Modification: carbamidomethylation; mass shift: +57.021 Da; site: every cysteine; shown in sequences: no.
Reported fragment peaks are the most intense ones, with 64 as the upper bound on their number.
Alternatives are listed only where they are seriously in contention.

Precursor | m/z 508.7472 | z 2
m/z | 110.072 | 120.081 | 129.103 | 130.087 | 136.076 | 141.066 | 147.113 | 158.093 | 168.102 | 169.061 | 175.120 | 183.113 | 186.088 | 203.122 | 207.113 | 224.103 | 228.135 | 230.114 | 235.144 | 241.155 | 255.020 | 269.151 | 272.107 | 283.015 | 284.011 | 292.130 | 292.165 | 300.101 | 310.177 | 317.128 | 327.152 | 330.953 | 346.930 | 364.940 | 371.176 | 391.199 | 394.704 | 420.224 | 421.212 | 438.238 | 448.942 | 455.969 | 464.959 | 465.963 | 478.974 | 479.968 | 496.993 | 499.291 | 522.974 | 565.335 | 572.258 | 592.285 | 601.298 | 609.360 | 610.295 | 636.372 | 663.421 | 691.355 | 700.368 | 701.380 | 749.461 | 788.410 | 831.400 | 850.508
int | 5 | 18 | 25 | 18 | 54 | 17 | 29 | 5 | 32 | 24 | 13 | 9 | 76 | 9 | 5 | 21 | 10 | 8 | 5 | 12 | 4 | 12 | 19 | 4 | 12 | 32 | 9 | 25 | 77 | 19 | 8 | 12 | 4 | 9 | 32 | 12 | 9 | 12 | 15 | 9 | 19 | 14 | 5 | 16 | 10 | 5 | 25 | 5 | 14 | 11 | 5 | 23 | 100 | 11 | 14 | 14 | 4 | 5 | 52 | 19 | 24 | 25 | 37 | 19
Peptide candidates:
- ANMVYQYK	99%
Monoisotopic mass: 1015.4797 Da | Explained intensity: 49% | Cleavages seen: 6 of 7 | Protein: Proteasome subunit beta type-5 (PSMB5, P28074) | Location: 143-150 | Observed mass: 1015.480 Da | Residues the ladder does not order: A1-N2
Fragment assignments: {"129.103": "y1-H2O", "130.087": "y1-NH3", "136.076": "immonium Y", "147.113": "y1", "158.093": "a2", "169.061": "b2-NH3", "186.088": "b2", "292.130": "internal-YQ", "292.165": "y2-H2O", "300.101": "b3-NH3", "310.177": "y2", "317.128": "b3", "391.199": "internal-VYQ", "420.224": "y3-H2O", "421.212": "y3-NH3", "438.238": "y3", "601.298": "y4", "700.368": "y5"}

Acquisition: The sample analysed here came from Homo sapiens. MS2 fragmentation method: HCD.